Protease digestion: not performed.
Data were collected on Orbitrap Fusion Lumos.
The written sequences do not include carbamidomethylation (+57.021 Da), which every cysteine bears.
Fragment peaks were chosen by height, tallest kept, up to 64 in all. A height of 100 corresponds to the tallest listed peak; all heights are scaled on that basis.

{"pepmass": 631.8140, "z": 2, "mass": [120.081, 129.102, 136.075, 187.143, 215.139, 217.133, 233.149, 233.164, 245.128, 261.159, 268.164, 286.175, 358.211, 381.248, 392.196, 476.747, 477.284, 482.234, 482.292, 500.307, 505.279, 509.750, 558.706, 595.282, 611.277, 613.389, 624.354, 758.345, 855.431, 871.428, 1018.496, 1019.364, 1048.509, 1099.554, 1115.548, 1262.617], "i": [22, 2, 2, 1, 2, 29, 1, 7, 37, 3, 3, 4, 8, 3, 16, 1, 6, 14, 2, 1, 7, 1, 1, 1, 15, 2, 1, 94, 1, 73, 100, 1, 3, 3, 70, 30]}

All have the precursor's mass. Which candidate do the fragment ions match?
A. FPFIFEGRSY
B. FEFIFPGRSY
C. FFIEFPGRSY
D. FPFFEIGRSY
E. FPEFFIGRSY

Best fit: A
Compare the matched b and y ions: 10 for A, 2 for B, 2 for C, 7 for D and 5 for E.

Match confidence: very high, 99%
Annotation:
1018.496 y8
758.345 y6
871.428 y7
1115.548 y9
245.128 b2
1262.617 p
217.133 a2
120.081 immonium F
392.196 b3
611.277 y5
482.234 y4
358.211 int(PFI)
233.164 int(FI-CO)
505.279 b4
477.284 a4
261.159 int(FI)
136.075 immonium Y
509.750 y8 2+